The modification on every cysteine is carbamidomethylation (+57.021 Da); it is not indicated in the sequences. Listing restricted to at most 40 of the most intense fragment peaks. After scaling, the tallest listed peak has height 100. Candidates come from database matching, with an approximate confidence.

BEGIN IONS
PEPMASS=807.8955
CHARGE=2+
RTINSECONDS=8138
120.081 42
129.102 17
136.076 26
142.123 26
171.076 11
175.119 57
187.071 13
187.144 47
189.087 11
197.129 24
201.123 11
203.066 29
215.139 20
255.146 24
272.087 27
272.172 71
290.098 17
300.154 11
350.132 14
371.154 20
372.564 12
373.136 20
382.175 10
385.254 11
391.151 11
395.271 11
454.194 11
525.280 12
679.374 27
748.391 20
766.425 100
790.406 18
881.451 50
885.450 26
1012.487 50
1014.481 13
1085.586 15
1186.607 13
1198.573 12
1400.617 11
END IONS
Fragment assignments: 175.12 = y(1) +R, 272.17 = y(2) +P, 385.25 = y(3) +I, 766.43 = y(6) +SFF, 881.45 = y(7) +N[Deamidated], 1012.49 = y(8) +M, 1198.57 = y(10) +SV, 215.14 = b(2) +IT, 255.15 = y(2)-NH3, 197.13 = b(2)-H2O, 187.14 = a(2), 171.08 = int. TS-H2O, 189.09 = int. TS, 203.07 = int. SD, 272.09 = int. SDS-H2O, 290.10 = int. SDS, 350.13 = int. N[Deamidated]SF, 382.18 = int. SFF, 120.08 = immonium F
Peptide: ITSDSVMN[Deamidated]SFFIPR (prob. 99%)
Modified residues: deamidation on N8
Theoretical neutral mass: 1613.7759 Da
Error: +0.3 ppm
Matched intensity: 65%
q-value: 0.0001
Source protein: Ubiquinol oxidase subunit 2 (cyoA, B4EU46)
Organism: Proteus mirabilis
Residues whose order the peaks leave open: I1-T2, S3-D4, S5-V6, S9-F11

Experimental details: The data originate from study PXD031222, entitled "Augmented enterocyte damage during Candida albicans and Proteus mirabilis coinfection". The study covers Candida albicans and Proteus mirabilis HI4320. The sample: strain: HI4320; medium: KBM cell culture medium; treatment: none (unconditioned medium); time: 5 h. The peptides come from proteins digested with trypsin. Data were collected on Q Exactive HF.